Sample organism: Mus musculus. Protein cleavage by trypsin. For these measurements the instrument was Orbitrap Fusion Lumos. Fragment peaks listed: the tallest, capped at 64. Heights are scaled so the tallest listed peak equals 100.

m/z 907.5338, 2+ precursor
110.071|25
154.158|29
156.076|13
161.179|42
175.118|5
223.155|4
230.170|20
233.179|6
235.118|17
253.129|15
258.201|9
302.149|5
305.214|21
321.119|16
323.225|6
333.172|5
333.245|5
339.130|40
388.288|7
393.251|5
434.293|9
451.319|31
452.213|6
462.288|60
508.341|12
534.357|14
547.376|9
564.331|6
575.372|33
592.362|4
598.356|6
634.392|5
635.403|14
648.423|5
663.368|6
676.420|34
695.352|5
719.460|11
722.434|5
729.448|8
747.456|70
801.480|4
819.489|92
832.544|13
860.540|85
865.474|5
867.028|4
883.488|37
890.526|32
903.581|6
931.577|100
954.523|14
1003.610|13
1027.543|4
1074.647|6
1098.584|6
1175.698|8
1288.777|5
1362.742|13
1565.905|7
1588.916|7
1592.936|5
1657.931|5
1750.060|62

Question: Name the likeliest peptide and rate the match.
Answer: [TMTpro]-EIVTLAPSTM[Oxidation]K[TMTpro]
Reliability: 0.99

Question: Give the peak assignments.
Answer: 305.214 (intact tag) | 434.293 (y1-NH3) | 451.319 (y1) | 534.357 (y2-CH4SO) | 598.356 (y2) | 635.403 (y3-CH4SO) | 719.460 (a4) | 722.434 (y4-CH4SO) | 729.448 (b4-H2O) | 747.456 (b4) | 819.489 (y5-CH4SO) | 832.544 (a5) | 860.540 (b5) | 865.474 (y5-H2O) | 883.488 (y5) | 890.526 (y6-CH4SO) | 903.581 (a6) | 931.577 (b6) | 954.523 (y6) | 1003.610 (y7-CH4SO)

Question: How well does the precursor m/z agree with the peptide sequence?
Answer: The deviation from the calculated m/z of 907.5331 is +0.8 ppm.

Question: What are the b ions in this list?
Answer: b4, b5 and b6.